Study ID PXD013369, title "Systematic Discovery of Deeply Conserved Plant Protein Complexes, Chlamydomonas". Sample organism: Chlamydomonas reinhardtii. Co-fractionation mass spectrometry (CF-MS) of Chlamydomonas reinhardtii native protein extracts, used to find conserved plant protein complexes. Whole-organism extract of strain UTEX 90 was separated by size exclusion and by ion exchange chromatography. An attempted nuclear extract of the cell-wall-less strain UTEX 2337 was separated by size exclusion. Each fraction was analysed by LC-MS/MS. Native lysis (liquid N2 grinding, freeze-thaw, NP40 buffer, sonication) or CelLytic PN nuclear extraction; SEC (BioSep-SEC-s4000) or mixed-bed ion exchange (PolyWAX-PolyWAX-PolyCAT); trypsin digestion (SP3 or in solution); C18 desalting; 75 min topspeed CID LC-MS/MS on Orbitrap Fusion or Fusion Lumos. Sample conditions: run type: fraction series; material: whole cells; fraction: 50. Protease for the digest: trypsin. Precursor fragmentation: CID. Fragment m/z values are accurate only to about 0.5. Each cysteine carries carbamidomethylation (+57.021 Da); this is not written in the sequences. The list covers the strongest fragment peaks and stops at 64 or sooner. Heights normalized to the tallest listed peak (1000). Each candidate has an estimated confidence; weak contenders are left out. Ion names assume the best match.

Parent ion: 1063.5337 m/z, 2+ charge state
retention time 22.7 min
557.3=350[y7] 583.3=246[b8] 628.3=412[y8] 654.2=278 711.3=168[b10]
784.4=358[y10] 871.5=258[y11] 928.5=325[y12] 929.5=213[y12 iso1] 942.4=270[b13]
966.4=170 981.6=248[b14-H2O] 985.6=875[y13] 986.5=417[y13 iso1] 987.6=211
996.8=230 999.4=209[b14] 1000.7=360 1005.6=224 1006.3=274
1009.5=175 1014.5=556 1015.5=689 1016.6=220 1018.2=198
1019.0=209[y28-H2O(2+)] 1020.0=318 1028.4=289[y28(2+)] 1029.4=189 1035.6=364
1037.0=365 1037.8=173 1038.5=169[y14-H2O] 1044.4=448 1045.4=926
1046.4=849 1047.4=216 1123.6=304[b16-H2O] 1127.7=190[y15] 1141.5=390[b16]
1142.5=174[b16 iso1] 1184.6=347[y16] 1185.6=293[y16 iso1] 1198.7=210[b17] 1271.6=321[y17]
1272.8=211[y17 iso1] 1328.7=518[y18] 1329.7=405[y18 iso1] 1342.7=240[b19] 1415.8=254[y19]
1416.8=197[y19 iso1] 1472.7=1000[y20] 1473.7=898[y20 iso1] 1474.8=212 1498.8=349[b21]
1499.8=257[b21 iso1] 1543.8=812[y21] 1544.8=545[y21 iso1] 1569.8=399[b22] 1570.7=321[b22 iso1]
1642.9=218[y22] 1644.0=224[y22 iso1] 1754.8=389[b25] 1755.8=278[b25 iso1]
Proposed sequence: AAAAAGAVAGSGSGAAGGSGVAGGAGPAK
Certainty: 99%
Modifications: none
Elemental formula: C86H144N30O33
Calculated monoisotopic mass: 2125.0512 Da
Explained intensity: 66%
Bond coverage: 16 of 28
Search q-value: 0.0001
Residues whose order the peaks leave open: A2-A7, G20-V21, G23-A25, G26-K29